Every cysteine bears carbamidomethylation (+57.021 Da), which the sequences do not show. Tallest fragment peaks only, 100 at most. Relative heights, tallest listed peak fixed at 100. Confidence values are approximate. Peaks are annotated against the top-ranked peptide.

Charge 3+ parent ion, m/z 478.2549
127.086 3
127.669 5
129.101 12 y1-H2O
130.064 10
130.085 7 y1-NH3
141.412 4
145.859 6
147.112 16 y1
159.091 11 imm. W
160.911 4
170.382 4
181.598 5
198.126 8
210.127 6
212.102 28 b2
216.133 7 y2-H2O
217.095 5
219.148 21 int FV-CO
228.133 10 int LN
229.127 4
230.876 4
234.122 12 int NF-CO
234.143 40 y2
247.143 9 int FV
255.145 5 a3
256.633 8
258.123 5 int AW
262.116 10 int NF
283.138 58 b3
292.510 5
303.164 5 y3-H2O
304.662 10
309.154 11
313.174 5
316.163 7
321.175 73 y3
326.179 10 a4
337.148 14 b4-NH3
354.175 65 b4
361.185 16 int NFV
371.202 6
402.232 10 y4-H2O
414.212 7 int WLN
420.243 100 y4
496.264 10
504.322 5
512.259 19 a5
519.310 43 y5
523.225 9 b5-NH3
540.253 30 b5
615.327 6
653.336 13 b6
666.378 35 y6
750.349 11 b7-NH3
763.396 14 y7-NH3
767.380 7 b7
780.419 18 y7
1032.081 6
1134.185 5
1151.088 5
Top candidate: PNAAWLNFVVSSK [very strong, 99%]
Chemical formula: C67H101N17O18
Calculated mass: 1431.7510 Da
Error: -5.7 ppm
Matched intensity: 83%
Precursor neutral mass: 1431.743 Da
Residues whose order the peaks leave open: P1-N2

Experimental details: The proteins were cleaved with trypsin. Tandem mass spectra were obtained on Orbitrap Fusion Lumos by means of HCD fragmentation.